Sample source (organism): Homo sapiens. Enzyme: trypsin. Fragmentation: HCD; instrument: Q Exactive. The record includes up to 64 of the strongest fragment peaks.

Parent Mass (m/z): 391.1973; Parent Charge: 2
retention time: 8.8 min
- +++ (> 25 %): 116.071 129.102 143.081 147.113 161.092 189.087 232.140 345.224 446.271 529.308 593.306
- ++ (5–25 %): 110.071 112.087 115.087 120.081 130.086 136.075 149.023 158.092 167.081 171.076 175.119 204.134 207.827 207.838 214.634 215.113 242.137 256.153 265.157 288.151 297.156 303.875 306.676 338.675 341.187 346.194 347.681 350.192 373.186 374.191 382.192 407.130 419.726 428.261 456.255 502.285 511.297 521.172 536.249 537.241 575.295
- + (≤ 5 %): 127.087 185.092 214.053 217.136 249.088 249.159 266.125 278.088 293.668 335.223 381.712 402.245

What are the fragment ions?
y1 +R	175.119
y2 +G	232.140
y3 +L	345.224
y4 +T	446.271
y5 +M[Oxidation]	593.306
y5^2+	297.156
y6^2+ +T	347.681
b2 +ST	189.087
y1-17	158.092
y2-17	215.113
y4-18	428.261
y4-18^2+	214.634
y5-64	529.308
y5-18	575.295
y5-64^2+	265.157
y5-18^2+	288.151
y6-18^2+	338.675
b2-18	171.076
a2	161.092
prec-18^2+	382.192
int(TM[Oxidation])	249.088
R-17 immonium	112.087

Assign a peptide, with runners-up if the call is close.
{"STM[Oxidation]TLGR": "99%"}

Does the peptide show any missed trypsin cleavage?
Count: 0.